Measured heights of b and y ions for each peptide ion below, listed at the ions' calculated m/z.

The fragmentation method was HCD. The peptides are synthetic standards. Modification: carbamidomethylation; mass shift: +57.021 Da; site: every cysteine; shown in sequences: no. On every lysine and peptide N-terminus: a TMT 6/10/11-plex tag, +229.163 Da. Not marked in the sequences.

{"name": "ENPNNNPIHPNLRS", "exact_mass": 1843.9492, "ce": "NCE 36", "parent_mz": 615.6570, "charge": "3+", "peak_mz": [262.151,293.669,359.213,362.198,375.235,418.741,467.267,473.256,489.278,570.308,581.310,586.331,630.320,684.351,723.390,798.394,836.474,912.437,933.526,1047.569,1122.574], "intensity": [0.020,0.030,0.090,0.270,0.020,0.020,0.150,0.530,0.030,0.030,0.030,1.000,0.030,0.230,0.680,0.210,0.100,0.370,0.270,0.020,0.100], "annotation": ["y2","y5^2","b1","y6^2","y3","y7^2","y8^2","b2","y4","b3","y10^2","y5","b9^2","b4","y6","b5","y7","b6","y8","y9","b8"]}

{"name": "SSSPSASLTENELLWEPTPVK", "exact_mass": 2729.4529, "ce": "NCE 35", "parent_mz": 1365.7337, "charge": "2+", "peak_mz": [317.202,376.276,404.234,491.266,572.397,673.445,675.351,746.388,770.497,833.420,899.540,946.504,1047.552,1085.619,1176.595,1198.703,1290.637,1311.787,1419.680,1532.764,1554.873,1645.848,1831.927,1960.970], "intensity": [0.050,0.390,0.060,0.160,0.720,0.030,0.080,0.140,1.000,0.110,0.260,0.160,0.090,0.280,0.100,0.120,0.070,0.040,0.120,0.150,0.040,0.180,0.030,0.080], "annotation": ["b1","y1","b2","b3","y3","y4","b5","b6","y5","b7","y6","b8","b9","y7","b10","y8","b11","y9","b12","b13","y11","b14","b15","b16"]}

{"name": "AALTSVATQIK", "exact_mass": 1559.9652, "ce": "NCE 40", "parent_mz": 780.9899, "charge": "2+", "peak_mz": [301.207,372.244,376.276,485.328,489.360,586.376,617.418,673.408,718.466,772.477,789.503,843.514,888.572,944.561,975.604,1072.620,1076.651,1185.704,1189.735,1260.772], "intensity": [0.690,1.000,0.970,0.560,0.350,0.370,0.190,0.520,0.230,0.360,0.260,0.210,0.060,0.090,0.100,0.090,0.080,0.030,0.030,0.040], "annotation": ["b1","b2","y1","b3","y2","b4","y3","b5","y4","b6","y5","b7","y6","b8","y7","b9","y8","b10","y9","y10"]}

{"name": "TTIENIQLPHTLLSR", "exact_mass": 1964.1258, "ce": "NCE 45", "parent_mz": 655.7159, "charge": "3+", "peak_mz": [175.119,262.151,331.218,363.716,375.235,412.243,432.266,488.319,545.350,589.367,674.392,726.426,788.435,823.478,901.519,936.562,1029.578,1064.621], "intensity": [0.210,0.070,0.190,0.060,0.070,0.010,0.580,0.120,0.540,0.290,0.850,0.120,1.000,0.370,0.120,0.060,0.050,0.030], "annotation": ["y1","y2","b1","y6^2","y3","y7^2","b2","y4","b3","y5","b4","y6","b5","y7","b6","y8","b7","y9"]}

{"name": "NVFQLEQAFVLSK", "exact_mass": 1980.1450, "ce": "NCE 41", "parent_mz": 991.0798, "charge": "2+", "peak_mz": [344.213,376.276,443.282,463.308,576.392,590.350,675.460,718.409,822.529,831.493,893.566,960.535,1021.624,1088.594,1150.667,1159.631,1263.751,1306.699,1405.768], "intensity": [1.000,0.270,0.620,0.380,0.270,0.460,0.140,0.600,0.120,0.220,0.090,0.220,0.040,0.140,0.040,0.110,0.020,0.040,0.010], "annotation": ["b1","y1","b2","y2","y3","b3","y4","b4","y5","b5","y6","b6","y7","b7","y8","b8","y9","b9","b10"]}

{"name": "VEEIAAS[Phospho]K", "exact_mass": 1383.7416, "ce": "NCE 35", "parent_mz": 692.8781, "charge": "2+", "peak_mz": [329.239,376.276,458.281,587.324,685.348,700.408,771.445,842.482], "intensity": [1.000,0.920,0.670,0.950,0.050,0.840,0.600,0.250], "annotation": ["b1","y1","b2","b3","y4","b4","b5","b6"]}

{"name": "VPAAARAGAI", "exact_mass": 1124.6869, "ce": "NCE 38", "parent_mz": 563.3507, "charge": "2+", "peak_mz": [132.102,203.139,329.239,398.256,399.235,462.285,487.299,497.328,497.803,558.336,568.366,629.373,639.403,700.410,797.463], "intensity": [0.040,0.040,0.930,0.090,0.040,0.010,0.010,0.050,0.030,0.020,0.110,0.030,0.040,0.040,1.000], "annotation": ["y1","y2","b1","b6^2","y9^2","b8^2","y5","b3","b9^2","y6","b4","y7","b5","y8","y9"]}

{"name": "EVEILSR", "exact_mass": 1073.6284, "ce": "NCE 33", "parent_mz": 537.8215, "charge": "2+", "peak_mz": [175.119,262.151,359.213,375.235,458.281,488.319,587.324,617.362,700.408,716.430,813.492,900.524], "intensity": [0.670,0.070,0.310,0.020,0.160,0.400,1.000,0.140,0.930,0.410,0.680,0.380], "annotation": ["y1","y2","b1","y3","b2","y4","b3","y5","b4","y6","b5","b6"]}

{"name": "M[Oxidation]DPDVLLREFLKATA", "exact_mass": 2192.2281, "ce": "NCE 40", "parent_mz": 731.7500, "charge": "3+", "peak_mz": [191.103,377.206,492.233,582.851,593.329,619.398,639.393,695.935,704.312,732.482,745.469,802.982,803.381,851.509,879.550,909.022,916.465,1008.593], "intensity": [0.030,0.040,0.160,0.030,0.010,0.200,0.030,0.040,0.120,0.100,0.780,0.020,0.070,1.000,0.100,0.060,0.040,0.120], "annotation": ["y2","b1","b2","y8^2","b8^2","y4","y9^2","y10^2","b4","y5","y11^2","y12^2","b5","y13^2","y6","y14^2","b6","y7"]}